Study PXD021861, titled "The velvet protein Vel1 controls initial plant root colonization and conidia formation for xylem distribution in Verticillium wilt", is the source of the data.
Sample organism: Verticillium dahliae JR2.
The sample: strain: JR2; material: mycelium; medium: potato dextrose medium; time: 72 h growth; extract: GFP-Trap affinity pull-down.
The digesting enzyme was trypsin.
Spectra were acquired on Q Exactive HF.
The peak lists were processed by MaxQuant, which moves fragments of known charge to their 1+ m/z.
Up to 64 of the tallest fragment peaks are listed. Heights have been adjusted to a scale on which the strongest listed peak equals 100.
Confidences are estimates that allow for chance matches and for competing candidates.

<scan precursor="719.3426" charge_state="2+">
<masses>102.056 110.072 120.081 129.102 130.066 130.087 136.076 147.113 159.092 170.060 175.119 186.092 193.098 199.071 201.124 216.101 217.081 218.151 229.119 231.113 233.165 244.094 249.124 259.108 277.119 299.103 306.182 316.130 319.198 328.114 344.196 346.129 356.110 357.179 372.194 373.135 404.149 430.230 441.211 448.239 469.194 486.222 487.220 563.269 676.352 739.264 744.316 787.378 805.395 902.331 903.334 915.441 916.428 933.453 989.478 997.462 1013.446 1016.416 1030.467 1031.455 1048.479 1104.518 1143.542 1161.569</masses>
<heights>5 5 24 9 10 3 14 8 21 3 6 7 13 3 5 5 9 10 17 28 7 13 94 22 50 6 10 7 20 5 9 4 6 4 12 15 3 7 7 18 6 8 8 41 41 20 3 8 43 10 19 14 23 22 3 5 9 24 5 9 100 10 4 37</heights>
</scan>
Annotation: 1048.479 (y(9)) | 249.124 (a(2)) | 277.119 (b(2)) | 805.395 (y(7)) | 563.269 (y(5)) | 676.352 (y(6)) | 1161.569 (y(10)) | 120.081 (Imm-F) | 916.428 (y(8)-NH3) | 933.453 (y(8)) | 259.108 (b(2)-H2O) | 319.198 (y(3)) | 448.239 (y(4)) | 229.119 (int. ID) | 373.135 (int. DQE) | 915.441 (y(8)-H2O) | 244.094 (int. DQ) | 372.194 (b(3)-H2O) | 218.151 (y(2)) | 129.102 (y(1)-H2O) | 1031.455 (y(9)-NH3) | 147.113 (y(1)) | 487.220 (b(4)-H2O) | 486.222 (int. IDQE) | 787.378 (y(7)-H2O) | 430.230 (y(4)-H2O) | 1030.467 (y(9)-H2O) | 102.056 (a(1)) | 201.124 (y(2)-NH3) | 357.179 (int. IDQ) | 130.087 (y(1)-NH3) | 744.316 (b(6)-H2O)
Peptide call: EFIDQEIDETAK
Reliability: confident, 99%
Calculated mass: 1436.6671 Da
Bonds covered: 10 of 11
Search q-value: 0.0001
Protein: NmrA-like domain-containing protein (BJF96_g9027, A0A2J8DNR3)
Location: 312-323
Taxon: Verticillium dahliae
Observed mass: 1436.671 Da
Order not fixed by the main ion series: E1-F2